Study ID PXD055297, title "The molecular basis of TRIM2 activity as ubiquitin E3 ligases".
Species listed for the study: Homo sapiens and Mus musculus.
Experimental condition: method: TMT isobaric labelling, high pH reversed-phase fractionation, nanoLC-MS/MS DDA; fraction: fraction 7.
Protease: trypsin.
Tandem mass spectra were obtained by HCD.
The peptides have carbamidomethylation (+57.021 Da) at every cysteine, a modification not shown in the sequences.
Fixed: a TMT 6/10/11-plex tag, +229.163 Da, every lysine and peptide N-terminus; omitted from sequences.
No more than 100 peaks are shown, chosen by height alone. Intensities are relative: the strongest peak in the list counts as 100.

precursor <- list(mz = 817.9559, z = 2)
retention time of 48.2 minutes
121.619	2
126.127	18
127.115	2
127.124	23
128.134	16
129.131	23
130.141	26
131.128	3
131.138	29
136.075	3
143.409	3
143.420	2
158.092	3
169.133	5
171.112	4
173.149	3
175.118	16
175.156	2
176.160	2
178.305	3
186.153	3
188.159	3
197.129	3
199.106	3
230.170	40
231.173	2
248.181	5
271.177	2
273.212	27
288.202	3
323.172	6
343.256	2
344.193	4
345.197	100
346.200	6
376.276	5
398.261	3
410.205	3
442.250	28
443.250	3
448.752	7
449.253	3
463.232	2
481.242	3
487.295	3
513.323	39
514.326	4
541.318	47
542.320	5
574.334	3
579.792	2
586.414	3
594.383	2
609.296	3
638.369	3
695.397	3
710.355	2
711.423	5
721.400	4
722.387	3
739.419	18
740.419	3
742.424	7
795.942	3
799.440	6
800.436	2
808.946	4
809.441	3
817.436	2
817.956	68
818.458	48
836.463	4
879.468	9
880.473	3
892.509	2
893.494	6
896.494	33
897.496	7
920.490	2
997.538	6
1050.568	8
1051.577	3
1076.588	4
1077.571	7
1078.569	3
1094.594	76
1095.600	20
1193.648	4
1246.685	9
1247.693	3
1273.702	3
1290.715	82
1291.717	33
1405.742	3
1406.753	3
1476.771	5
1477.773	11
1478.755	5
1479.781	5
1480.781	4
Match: DPVPTPGPASAQLR
P(correct): 99%
Other contenders: none
Modifications: only the fixed ones
Calculated mass: 1633.8991 Da
Mass error: -1.1 ppm
Intensity explained: 84%
Cleavages seen: 11 of 13
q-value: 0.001
Protein match: Acyl-CoA (8-3)-desaturase (Fads1, Q920L1)
Location: 4-17
Protein's organism: Mus musculus
Specificity: one end was not made by the enzyme
Residues the ladder does not order: P8-A9, A11-Q12
Fragment annotation:
- 126.127: reporter
- 127.124: reporter
- 128.134: reporter
- 129.131: reporter
- 130.141: reporter
- 131.138: reporter
- 158.092: y1-NH3
- 169.133: internal-PV-CO
- 171.112: internal-PT-CO
- 175.118: y1
- 197.129: internal-PV
- 199.106: internal-PT
- 230.170: cleaved tag
- 231.173: cleaved tag+i
- 271.177: y2-NH3
- 288.202: y2
- 323.172: internal-PGPA
- 345.197: b1
- 346.200: b1+i
- 410.205: internal-PGPAS
- 442.250: b2
- 443.250: b2+i
- 448.752: y9^2
- 449.253: y9^2+i
- 481.242: internal-PGPASA
- 487.295: y4
- 513.323: a3
- 514.326: a3+i
- 541.318: b3
- 542.320: b3+i
- 574.334: y5
- 638.369: b4
- 711.423: a5
- 721.400: b5-H2O
- 739.419: b5
- 740.419: b5+i
- 742.424: y7
- 799.440: y8
- 808.946: precursor-H2O^2
- 809.441: precursor-H2O^2+i
- 817.956: precursor^2
- 818.458: precursor^2+i
- 836.463: b6
- 879.468: y9-NH3
- 880.473: y9-NH3+i
- 893.494: b7
- 896.494: y9
- 897.496: y9+i
- 997.538: y10
- 1076.588: y11-H2O
- 1077.571: y11-NH3
- 1078.569: y11-NH3+i
- 1094.594: y11
- 1095.600: y11+i
- 1273.702: y13-NH3
- 1290.715: y13
- 1291.717: y13+i